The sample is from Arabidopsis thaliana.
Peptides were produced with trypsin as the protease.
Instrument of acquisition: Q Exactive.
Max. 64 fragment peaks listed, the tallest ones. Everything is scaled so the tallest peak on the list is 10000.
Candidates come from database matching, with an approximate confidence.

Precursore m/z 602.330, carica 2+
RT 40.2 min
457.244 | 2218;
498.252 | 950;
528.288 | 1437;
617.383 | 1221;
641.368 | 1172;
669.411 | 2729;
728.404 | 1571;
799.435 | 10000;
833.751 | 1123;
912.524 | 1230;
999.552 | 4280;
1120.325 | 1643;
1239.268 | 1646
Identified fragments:
457.244 → y3
528.288 → y4
641.368 → y5
728.404 → y6
799.435 → y7
912.524 → y8
999.552 → y9
Possible sequences:
1) GFSIASIAYFK (prob. 99%)
Mods: none
Formula: C59H86N12O15
Monoisotopic mass: 1202.6336 Da
Backbone bonds with an ion: 7 of 10
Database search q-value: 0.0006
Observed mass: 1202.645 Da